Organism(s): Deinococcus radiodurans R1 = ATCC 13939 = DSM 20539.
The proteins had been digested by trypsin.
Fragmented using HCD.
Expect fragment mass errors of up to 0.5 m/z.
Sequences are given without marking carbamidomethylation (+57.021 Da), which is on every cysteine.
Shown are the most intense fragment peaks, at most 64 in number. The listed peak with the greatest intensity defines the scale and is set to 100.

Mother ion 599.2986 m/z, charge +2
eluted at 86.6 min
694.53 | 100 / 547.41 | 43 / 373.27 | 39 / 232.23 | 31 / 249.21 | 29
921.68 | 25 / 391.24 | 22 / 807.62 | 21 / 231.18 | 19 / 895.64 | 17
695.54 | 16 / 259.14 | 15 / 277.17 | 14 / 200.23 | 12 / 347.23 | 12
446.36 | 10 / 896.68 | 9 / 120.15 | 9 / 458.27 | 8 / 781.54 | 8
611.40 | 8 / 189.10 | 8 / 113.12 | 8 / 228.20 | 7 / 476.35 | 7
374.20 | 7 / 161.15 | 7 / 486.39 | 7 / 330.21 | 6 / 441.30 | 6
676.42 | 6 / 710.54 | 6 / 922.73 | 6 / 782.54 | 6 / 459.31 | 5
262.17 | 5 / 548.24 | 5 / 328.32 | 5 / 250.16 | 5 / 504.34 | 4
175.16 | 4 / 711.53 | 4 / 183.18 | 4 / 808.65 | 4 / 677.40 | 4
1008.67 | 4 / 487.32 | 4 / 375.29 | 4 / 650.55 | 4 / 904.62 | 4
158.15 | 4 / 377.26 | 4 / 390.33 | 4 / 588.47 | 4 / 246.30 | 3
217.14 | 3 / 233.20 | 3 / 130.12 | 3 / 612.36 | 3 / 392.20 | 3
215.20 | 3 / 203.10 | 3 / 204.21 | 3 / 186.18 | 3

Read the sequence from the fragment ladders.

Taking the precursor at m/z 599.2986 with its charge of 2+, we get a neutral mass of 1196.583 Da.

The y series is read from the C-terminus and starts from water plus a proton (19.018):
y1 175.16: +156.14 = R
y2 232.23: +57.07 = G
y3 347.23: +115.00 = D
y4 446.36: +99.13 = V
y5 547.41: +101.05 = T
y6 694.53: +147.12 = F
y7 807.62: +113.09 = L/I
y8 921.68: +114.06 = N
Taking the last y ion from MH+ leaves 275.91 = maybe E + F, or E + M(+15.99), or L/I + Y; order not shown

The b-ion series, read from the N-terminus, with a start of 1.007 (one proton):
b2 277.17: +276.16 = maybe E + F, or E + M(+15.99), or L/I + Y; order not shown
b3 391.24: +114.07 = N
b4 504.34: +113.10 = L/I

Together the steps give (276.16 Da)NLFTVDGR, with each open stretch written as its mass. L is written for L/I.

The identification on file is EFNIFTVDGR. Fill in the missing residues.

276.16: EF, 276.111 by calculation
Calculated mass 1196.583 Da; observed 1196.583 Da.

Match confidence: near certain, 99%
Peak assignments:
y1	175.16
y2	232.23
y3	347.23
y4	446.36
y5	547.41
y6	694.53
y7	807.62
y8	921.68
b2	277.17
b3	391.24
b4	504.34
y1-NH3	158.15
y2-NH3	215.20
y3-NH3	330.21
y6-H2O	676.42
y8-NH3	904.62
b2-H2O	259.14
b3-H2O	373.27
b4-H2O	486.39
a2	249.21
a4	476.35
F immonium	120.15
b3 isotope	392.20
y5 isotope	548.24
y6 isotope	695.54
y7 isotope	808.65
y8 isotope	922.73